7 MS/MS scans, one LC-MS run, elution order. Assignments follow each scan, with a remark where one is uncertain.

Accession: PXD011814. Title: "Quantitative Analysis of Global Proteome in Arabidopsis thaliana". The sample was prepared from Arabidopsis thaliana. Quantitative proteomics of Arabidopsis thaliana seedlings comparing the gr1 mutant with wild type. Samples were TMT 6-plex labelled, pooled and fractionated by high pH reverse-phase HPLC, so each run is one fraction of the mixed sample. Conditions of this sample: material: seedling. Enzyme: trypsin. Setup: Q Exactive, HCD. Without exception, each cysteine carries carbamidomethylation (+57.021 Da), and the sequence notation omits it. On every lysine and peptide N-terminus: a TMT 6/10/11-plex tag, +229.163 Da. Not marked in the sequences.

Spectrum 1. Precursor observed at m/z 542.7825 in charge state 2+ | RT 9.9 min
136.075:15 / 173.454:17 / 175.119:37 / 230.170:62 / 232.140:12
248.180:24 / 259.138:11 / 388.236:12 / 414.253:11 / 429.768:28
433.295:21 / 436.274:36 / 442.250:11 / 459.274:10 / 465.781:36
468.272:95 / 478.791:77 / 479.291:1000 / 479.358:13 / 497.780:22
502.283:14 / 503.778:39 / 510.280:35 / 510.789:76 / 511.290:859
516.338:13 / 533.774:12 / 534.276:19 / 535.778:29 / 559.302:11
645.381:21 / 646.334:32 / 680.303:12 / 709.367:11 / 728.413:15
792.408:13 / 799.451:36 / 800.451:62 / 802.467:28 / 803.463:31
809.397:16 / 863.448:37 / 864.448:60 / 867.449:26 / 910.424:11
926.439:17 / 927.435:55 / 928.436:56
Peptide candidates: {"GNTGSYTR": "low", "SNAGSYTR": "very low"}
Assignments, assuming the first: 136.075 immonium Y | 175.119 y1 | 230.170 intact tag | 259.138 y2-NH3 | 502.283 b3 | 533.774 precursor-H2O^2 | 559.302 b4 | 646.334 b5 | 809.397 b6

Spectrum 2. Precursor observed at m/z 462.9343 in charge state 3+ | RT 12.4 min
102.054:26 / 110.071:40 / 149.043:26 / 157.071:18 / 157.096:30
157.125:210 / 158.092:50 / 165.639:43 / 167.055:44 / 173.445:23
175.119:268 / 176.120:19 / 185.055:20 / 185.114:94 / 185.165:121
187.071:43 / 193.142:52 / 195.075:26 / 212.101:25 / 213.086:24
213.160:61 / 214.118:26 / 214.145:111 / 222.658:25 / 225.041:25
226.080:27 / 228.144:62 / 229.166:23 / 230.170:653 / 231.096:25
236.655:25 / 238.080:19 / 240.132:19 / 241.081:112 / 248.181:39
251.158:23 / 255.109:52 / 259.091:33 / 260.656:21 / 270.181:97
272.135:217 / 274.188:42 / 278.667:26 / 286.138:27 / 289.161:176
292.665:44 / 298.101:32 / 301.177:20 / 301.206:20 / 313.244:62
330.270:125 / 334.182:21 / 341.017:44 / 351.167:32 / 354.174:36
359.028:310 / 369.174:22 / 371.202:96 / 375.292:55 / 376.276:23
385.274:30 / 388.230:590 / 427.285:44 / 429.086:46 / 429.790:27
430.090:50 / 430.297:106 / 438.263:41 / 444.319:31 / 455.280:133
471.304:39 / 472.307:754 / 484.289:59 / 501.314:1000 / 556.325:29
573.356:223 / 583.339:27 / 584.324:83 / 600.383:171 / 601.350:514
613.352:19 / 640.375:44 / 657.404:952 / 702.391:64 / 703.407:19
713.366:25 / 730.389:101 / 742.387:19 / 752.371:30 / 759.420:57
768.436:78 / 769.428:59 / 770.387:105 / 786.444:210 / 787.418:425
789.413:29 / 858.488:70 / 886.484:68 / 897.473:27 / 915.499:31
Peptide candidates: {"EEIERLVNR": "very high"}
Assignments: 102.054 immonium E | 158.092 y1-NH3 | 175.119 y1 | 176.120 y1 iso1 | 185.165 internal-LV-CO | 213.160 internal-LV | 214.118 internal-VN | 230.170 intact tag | 251.158 y4^2 | 272.135 y2-NH3 | 289.161 y2 | 371.202 y3-NH3 | 388.230 y3 | 484.289 y4-NH3 | 501.314 y4 | 573.356 a3 | 583.339 b3-H2O | 601.350 b3 | 657.404 y5 | 730.389 b4 | 768.436 y6-H2O | 769.428 y6-NH3 | 786.444 y6 | 858.488 a5 | 886.484 b5

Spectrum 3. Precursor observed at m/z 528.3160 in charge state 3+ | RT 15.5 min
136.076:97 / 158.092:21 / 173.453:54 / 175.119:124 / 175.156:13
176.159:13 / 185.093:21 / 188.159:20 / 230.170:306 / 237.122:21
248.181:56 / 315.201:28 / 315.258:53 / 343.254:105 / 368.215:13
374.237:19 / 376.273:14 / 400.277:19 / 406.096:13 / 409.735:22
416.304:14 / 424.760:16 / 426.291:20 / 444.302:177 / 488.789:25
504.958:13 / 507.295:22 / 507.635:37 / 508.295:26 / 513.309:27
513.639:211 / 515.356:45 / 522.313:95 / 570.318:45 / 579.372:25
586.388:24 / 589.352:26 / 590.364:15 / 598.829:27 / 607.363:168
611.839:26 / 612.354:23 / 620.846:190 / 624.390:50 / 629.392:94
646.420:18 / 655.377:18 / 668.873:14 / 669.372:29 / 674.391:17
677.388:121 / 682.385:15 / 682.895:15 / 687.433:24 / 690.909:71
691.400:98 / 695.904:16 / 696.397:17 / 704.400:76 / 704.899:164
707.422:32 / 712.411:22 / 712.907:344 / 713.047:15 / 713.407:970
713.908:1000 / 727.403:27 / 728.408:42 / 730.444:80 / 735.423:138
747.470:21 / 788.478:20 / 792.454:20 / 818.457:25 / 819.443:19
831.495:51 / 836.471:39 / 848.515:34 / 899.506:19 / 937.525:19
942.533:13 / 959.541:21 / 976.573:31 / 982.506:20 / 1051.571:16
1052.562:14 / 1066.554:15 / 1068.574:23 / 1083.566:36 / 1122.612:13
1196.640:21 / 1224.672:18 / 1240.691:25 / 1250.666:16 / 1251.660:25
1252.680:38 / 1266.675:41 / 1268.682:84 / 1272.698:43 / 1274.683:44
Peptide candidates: {"LTYQTTNKR": "very high"}
Assignments: 136.076 immonium Y | 158.092 y1-NH3 | 175.119 y1 | 230.170 intact tag | 315.201 y3-NH3^2 | 315.258 a1 | 343.254 b1 | 374.237 y4^2 | 416.304 a2 | 424.760 y5^2 | 426.291 b2-H2O | 444.302 b2 | 488.789 y6^2 | 522.313 precursor-H2O^3 | 570.318 y7^2 | 579.372 a3 | 589.352 b3-H2O | 607.363 b3 | 611.839 y8-H2O^2 | 620.846 y8^2 | 629.392 y3-NH3 | 646.420 y3 | 695.904 b8-H2O^2 | 696.397 b8-NH3^2 | 730.444 y4-NH3 | 735.423 b4 | 747.470 y4 | 818.457 b5-H2O | 819.443 b5-NH3 | 831.495 y5-NH3 | 836.471 b5 | 848.515 y5 | 937.525 b6 | 959.541 y6-NH3 | 976.573 y6 | 1051.571 b7 | 1122.612 y7-NH3 | 1240.691 y8

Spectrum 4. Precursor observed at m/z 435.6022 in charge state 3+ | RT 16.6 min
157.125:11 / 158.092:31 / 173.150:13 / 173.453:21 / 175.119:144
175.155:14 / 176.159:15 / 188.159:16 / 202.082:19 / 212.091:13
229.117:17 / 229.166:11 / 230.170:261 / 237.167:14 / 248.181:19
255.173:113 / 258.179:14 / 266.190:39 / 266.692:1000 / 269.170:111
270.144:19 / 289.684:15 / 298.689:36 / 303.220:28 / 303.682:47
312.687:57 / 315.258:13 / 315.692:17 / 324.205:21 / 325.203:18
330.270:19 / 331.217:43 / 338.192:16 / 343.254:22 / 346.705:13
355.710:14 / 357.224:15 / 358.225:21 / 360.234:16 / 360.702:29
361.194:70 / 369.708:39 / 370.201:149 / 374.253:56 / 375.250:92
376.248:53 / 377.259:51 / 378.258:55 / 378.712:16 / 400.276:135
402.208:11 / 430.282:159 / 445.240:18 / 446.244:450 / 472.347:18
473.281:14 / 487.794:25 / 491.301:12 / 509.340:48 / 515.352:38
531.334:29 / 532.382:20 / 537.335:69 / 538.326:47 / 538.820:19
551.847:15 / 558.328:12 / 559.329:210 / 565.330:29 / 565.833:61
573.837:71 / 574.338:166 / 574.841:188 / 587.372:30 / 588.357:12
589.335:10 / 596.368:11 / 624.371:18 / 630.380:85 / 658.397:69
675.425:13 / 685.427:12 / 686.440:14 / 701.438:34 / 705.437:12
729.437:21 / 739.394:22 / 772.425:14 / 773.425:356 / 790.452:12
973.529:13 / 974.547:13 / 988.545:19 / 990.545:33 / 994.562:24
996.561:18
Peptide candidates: {"TDLVDKR": "very high"}
Assignments: 158.092 y1-NH3 | 175.119 y1 | 229.117 internal-DL | 230.170 intact tag | 258.179 y2-NH3^2 | 266.692 y2^2 | 303.220 a1 | 315.692 y3-NH3^2 | 324.205 y3^2 | 331.217 b1 | 430.282 y5^2 | 446.244 b2 | 487.794 y6^2 | 515.352 y2-NH3 | 531.334 a3 | 532.382 y2 | 559.329 b3 | 630.380 y3-NH3 | 658.397 b4 | 773.425 b5

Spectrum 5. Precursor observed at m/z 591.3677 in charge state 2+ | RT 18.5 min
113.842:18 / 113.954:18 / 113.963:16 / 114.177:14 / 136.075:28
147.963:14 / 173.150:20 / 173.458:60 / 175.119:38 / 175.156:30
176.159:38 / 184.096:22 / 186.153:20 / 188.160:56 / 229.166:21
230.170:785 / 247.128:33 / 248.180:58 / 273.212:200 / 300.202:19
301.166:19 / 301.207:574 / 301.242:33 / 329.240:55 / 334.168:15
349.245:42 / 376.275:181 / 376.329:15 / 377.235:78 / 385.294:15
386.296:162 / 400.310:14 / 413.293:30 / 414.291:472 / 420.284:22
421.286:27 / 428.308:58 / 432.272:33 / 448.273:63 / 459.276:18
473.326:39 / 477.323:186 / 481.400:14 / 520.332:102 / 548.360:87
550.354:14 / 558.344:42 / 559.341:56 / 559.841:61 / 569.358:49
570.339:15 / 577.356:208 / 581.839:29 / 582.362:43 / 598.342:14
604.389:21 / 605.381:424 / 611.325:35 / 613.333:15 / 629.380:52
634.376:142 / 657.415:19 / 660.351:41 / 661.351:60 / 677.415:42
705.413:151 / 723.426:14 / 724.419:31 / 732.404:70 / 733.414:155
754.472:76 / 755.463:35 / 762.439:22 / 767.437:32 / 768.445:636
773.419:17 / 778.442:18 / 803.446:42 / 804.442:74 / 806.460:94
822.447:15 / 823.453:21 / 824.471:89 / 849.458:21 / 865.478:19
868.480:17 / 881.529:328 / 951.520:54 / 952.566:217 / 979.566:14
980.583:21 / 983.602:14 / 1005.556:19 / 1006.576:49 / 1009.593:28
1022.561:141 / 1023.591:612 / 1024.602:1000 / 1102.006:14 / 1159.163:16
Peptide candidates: {"AIYGATK": "very high"}
Assignments: 136.075 immonium Y | 230.170 intact tag | 273.212 a1 | 301.207 b1 | 376.275 y1 | 386.296 a2 | 414.291 b2 | 477.323 y2 | 548.360 y3 | 559.341 b3-H2O | 577.356 b3 | 582.362 precursor-H2O^2 | 605.381 y4 | 634.376 b4 | 677.415 a5 | 705.413 b5 | 768.445 y5 | 806.460 b6 | 881.529 y6

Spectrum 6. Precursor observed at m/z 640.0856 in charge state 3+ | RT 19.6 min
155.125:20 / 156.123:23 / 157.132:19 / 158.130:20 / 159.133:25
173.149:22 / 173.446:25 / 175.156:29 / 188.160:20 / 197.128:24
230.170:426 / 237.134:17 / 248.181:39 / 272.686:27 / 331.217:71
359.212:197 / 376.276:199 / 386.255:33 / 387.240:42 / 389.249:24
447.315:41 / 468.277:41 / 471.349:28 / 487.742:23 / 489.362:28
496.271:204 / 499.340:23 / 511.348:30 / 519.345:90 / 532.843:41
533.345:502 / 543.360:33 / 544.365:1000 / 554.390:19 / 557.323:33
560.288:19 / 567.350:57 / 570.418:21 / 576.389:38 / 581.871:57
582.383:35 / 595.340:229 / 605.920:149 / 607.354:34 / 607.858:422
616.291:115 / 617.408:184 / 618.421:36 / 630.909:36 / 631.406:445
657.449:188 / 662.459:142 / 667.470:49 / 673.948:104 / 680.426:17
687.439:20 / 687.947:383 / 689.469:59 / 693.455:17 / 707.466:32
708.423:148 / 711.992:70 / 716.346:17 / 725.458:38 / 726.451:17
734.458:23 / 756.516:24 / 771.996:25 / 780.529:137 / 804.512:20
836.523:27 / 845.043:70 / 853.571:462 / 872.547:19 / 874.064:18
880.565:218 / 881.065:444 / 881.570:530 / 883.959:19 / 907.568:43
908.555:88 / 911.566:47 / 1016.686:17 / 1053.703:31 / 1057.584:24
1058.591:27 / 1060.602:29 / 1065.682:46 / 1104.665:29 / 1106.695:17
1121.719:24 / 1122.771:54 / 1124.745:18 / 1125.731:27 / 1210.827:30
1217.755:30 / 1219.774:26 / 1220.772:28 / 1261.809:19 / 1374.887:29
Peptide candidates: {"EHVIKPVIPAK": "very high"}
Assignments: 197.128 internal-PV | 230.170 intact tag | 237.134 internal-HV | 272.686 y3^2 | 331.217 a1 | 359.212 b1 | 376.276 y1 | 447.315 y2 | 468.277 a2 | 471.349 internal-IK | 496.271 b2 | 533.345 b5^2 | 544.365 y3 | 554.390 internal-KPV | 567.350 a3 | 570.418 internal-VIK | 581.871 b6^2 | 595.340 b3 | 605.920 y7^2 | 631.406 b7^2 | 657.449 y4 | 662.459 y8^2 | 667.470 internal-VIKP | 680.426 a4 | 687.947 b8^2 | 708.423 b4 | 711.992 y9^2 | 756.516 y5 | 771.996 b10^2 | 780.529 y10^2 | 853.571 y6 | 1065.682 b5 | 1210.827 y7 | 1261.809 b7 | 1374.887 b8

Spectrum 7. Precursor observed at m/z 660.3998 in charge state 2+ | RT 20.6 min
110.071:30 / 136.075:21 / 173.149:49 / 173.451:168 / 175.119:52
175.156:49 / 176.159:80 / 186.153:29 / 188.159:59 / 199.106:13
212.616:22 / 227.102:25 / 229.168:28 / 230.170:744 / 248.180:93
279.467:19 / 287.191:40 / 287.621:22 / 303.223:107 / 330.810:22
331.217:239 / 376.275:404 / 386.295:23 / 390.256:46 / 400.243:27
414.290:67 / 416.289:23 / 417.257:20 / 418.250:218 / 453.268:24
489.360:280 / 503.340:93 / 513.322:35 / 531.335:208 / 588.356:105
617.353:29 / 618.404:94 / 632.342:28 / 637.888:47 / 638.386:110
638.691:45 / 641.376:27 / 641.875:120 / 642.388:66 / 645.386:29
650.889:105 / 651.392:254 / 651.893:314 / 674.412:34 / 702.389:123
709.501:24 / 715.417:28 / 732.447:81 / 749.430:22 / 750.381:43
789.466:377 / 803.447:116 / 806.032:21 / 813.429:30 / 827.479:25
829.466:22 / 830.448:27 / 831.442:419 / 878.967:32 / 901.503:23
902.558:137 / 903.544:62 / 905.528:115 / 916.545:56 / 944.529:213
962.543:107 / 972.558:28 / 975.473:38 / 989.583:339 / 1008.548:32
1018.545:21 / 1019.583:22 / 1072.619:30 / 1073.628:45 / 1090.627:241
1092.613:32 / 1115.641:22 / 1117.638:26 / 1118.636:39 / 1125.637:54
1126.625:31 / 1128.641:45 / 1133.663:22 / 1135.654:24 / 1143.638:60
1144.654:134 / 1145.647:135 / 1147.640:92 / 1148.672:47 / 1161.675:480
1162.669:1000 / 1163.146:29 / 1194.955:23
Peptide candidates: {"TSLGNELK": "very high"}
Assignments: 230.170 intact tag | 303.223 a1 | 331.217 b1 | 376.275 y1 | 390.256 a2 | 400.243 b2-H2O | 418.250 b2 | 489.360 y2 | 503.340 a3 | 513.322 b3-H2O | 531.335 b3 | 588.356 b4 | 618.404 y3 | 651.392 precursor-H2O^2 | 651.893 precursor-NH3^2 | 702.389 b5 | 715.417 y4-NH3 | 732.447 y4 | 789.466 y5 | 803.447 a6 | 813.429 b6-H2O | 831.442 b6 | 902.558 y6 | 944.529 b7 | 972.558 y7-NH3 | 989.583 y7